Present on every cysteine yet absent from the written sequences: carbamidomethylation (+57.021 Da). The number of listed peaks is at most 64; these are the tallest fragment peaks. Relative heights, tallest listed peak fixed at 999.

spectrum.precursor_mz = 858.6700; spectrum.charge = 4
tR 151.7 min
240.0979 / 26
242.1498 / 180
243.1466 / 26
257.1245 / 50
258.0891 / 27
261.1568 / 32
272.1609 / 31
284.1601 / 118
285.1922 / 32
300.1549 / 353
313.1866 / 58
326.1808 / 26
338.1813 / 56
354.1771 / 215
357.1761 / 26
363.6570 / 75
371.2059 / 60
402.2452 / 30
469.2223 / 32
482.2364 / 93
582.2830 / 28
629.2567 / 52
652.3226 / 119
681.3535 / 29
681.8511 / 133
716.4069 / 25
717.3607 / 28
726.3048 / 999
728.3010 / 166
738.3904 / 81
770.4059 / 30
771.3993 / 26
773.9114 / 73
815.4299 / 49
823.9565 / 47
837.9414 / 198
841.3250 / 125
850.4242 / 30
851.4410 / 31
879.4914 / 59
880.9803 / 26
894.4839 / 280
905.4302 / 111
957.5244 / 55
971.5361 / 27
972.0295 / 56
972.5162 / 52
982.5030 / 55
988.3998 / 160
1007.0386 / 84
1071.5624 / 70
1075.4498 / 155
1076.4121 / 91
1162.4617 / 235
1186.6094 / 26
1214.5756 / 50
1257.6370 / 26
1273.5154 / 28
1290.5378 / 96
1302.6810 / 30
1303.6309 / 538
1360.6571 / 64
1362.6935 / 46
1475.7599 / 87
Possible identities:
1. AGLAPSGHEGIRPFGVQLPGAQQSSFDPCMYR picked at isotope +1 [0.80]
2. AGLAPSGHEGIRPFGVQLPGAQ(deam)QSSFDPCMYR [0.10]
The extra dalton could be deamidation or an isotope peak.
From protein: Acetylgalactosaminyl-O-glycosyl-glycoprotein beta-1,3-N-acetylglucosaminyltransferase (B3GNT6, Q6ZMB0) | Measured neutral mass: 3430.651 Da (M+1 peak)
Peak identities, assuming the first: 242.1498 b3, 257.1245 int QQ, 258.0891 int PC, 285.1922 a4, 300.1549 int EGI, 313.1866 b4, 338.1813 y2, 354.1771 int PGAQ, 363.6570 y5++, 469.2223 y3, 482.2364 int PGAQQ, 629.2567 y4, 726.3048 y5, 773.9114 b16++, 837.9414 b17++, 841.3250 y6, 894.4839 b18++, 988.3998 y7, 1007.0386 b21++, 1075.4498 y8, 1162.4617 y9, 1273.5154 y10-NH3, 1290.5378 y10

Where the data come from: The sample was prepared from Homo sapiens. The sample: material: colon mucosa biopsy (sigmoid); clinical group: ulcerative colitis (non-inflamed tissue); method: nanoLC C18, Q Exactive Plus, positive DDA, label-free. Protease: trypsin. Fragmented using HCD.